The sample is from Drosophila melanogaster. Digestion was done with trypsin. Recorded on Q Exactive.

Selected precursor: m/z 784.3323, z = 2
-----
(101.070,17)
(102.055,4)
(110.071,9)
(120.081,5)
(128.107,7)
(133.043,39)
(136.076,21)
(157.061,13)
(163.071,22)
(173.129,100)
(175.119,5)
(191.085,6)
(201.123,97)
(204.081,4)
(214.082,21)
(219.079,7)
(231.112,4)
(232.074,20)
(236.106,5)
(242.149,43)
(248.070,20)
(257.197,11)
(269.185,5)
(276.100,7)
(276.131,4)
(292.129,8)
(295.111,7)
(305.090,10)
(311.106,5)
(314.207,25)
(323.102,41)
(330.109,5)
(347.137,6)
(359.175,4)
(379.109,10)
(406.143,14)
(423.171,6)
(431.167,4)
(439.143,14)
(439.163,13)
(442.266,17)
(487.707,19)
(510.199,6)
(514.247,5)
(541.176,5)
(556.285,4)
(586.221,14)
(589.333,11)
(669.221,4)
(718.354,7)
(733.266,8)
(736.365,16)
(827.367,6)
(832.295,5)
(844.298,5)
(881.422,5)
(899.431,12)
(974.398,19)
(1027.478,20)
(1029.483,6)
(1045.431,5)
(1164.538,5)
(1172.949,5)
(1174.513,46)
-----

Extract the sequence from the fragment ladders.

Precursor record: m/z 784.3323 | charge 2+ | neutral mass 1566.650 Da.

y ladder, read from the C-terminal end, beginning with water plus a proton (19.018):
y2 163.071: +144.053 = a gap that could be G + S
y3 323.102: +160.031 = C(+57.02)
y5 541.176: +218.074 = a gap that could be A + M(+15.99), or M + S
y6 669.221: +128.045 = Q
y7 832.295: +163.074 = Y
Beyond the last y ion, up to the whole peptide (MH+): 735.36 = unidentified residues

b ions, from the N-terminus, starting at a proton (1.007):
b2 201.123: +200.116 = a gap that could be L/I + S, or T + V
b3 314.207: +113.084 = L/I
b4 442.266: +128.059 = Q
b5 589.333: +147.067 = F
b6 736.365: +147.032 = M(+15.99)
b7 899.431: +163.066 = Y
b8 1027.478: +128.047 = Q
b9 1174.513: +147.035 = M(+15.99)

b 1174.513 plus y 323.102 differs from the neutral mass plus two protons by 71.05 = A

Reading, N- to C-terminus: {200.116}LQFM(ox)YQM(ox)AC(cam){144.053} (unresolved stretches are given as masses). L = Leu or Ile.

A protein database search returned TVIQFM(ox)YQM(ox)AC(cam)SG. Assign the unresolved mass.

The gap of 200.116 is TV, calculated 200.116.
The gap of 144.053 is SG, calculated 144.053.
The whole peptide comes to 1566.652 Da, against 1566.650 measured.

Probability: 99%
Ions assigned: 163.071 y2 | 323.102 y3 | 541.176 y5 | 669.221 y6 | 832.295 y7 | 201.123 b2 | 314.207 b3 | 442.266 b4 | 589.333 b5 | 736.365 b6 | 899.431 b7 | 1027.478 b8 | 1174.513 b9 | 305.090 y3-H2O | 718.354 b6-H2O | 881.422 b7-H2O | 173.129 a2 | 191.085 internal-M(ox)A-CO | 204.081 internal-AC(cam)-CO | 219.079 internal-M(ox)A | 232.074 internal-AC(cam) | 242.149 internal-IQ | 248.070 internal-C(cam)S | 276.100 internal-QM(ox) | 276.131 internal-QF | 292.129 internal-YQ | 295.111 internal-FM(ox) | 311.106 internal-M(ox)Y | 347.137 internal-QM(ox)A | 379.109 internal-M(ox)AC(cam) | 423.171 internal-QFM(ox) | 439.163 internal-M(ox)YQ | 510.199 internal-YQM(ox)A | 101.070 imm. Q | 120.081 imm. F | 133.043 imm. C(cam) | 136.076 imm. Y